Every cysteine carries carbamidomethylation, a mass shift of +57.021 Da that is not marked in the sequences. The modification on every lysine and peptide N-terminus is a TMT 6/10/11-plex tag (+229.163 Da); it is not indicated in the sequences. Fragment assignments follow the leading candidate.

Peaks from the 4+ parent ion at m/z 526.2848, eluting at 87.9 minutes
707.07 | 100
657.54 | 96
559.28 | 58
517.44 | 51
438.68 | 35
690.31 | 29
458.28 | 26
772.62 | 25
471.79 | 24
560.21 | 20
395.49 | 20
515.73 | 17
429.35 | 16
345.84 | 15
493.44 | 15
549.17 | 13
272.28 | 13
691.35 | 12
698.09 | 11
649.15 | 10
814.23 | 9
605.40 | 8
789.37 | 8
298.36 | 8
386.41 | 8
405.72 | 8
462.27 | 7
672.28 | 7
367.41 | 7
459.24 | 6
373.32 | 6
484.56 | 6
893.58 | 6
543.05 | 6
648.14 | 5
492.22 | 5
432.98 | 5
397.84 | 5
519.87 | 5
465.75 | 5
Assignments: b11++ (707.07), b10++ (657.54), y4 (559.28), b10+++ (438.68), y5 (690.31), y3 (458.28), b12++ (772.62), b11+++ (471.79), y4 M+1 (560.21), b7++ (515.73), y5++ (345.84), y8++ (493.44), b13+++ (549.17), y2 (272.28), y5 M+1 (691.35), b11-H2O++ (698.09), y10++ (605.40), y6 (789.37), b3++ (298.36), b2-H2O (462.27), y5-H2O (672.28), y3 M+1 (459.24), b6 (893.58)
Peptide call: HIDQAVHSPVVMTWPR
Certainty: 99%
Mods: only the fixed ones
Molecular formula: C92[13C]4H149N26[15N]O24S
Monoisotopic mass: 2101.1094 Da
Share of listed intensity explained: 76%
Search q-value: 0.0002

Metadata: The biological source of the sample is Paratrimastix pyriformis. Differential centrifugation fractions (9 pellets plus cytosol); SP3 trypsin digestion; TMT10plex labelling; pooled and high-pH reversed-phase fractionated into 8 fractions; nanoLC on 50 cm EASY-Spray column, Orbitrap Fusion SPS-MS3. The sample: material: cells; tmt channels: differential centrifugation subcellular fractions (LOPIT). Proteolysis was carried out with trypsin. The spectra come from Orbitrap Fusion, and fragmentation was by CID. Fragment m/z values are accurate only to about 0.5.